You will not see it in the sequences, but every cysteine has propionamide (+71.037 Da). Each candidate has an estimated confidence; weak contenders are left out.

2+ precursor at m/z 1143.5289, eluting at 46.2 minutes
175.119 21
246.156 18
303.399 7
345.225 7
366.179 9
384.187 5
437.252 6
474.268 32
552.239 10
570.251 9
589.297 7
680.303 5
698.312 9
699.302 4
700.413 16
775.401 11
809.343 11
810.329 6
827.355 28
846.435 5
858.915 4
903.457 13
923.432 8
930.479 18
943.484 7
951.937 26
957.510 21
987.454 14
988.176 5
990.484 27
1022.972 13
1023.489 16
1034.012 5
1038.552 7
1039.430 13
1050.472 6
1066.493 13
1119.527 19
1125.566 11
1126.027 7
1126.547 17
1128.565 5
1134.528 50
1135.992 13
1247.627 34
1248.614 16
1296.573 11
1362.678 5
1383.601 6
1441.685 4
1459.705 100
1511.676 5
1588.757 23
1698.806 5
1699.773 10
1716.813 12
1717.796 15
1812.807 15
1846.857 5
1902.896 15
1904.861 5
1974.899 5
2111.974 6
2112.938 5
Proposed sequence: GPSAAGEQEPDKESGASVDEVAR 0.99
Chemical formula: C92H148N28O40
Theoretical neutral mass: 2285.0408 Da
Intensity explained: 74%
Taxon: Homo sapiens
Observed mass: 2285.043 Da
Fragment matches: 175.119 (y1); 246.156 (y2); 345.225 (y3); 474.268 (y4); 589.297 (y5); 775.401 (y7); 846.435 (y8); 903.457 (y9); 990.484 (y10); 1119.527 (y11); 1247.627 (y12); 1459.705 (y14); 1588.757 (y15); 1716.813 (y16); 858.915 (y16^2); 923.432 (y17^2); 1902.896 (y18); 951.937 (y18^2); 987.454 (y19^2); 1022.972 (y20^2); 1066.493 (y21^2); 384.187 (b5); 570.251 (b7); 698.312 (b8); 827.355 (b9); 1039.430 (b11); 1296.573 (b13); 1383.601 (b14); 1511.676 (b16); 1812.807 (b19); 2111.974 (b22); 1441.685 (y14-18); 1698.806 (y16-18); 1699.773 (y16-17); 366.179 (b5-18); 552.239 (b7-18); 680.303 (b8-18); 809.343 (b9-18); 810.329 (b9-17); 1134.528 (parent-18^2)

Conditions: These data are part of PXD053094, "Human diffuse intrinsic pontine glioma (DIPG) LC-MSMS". organism=Homo sapiens. Sample conditions: material: anti-Flag immunoprecipitate from whole-cell lysate; extract: Flag affinity pull-down, SDS-PAGE gel bands. Enzyme: trypsin. The instrument was Q Exactive HF, and the fragmentation method was HCD.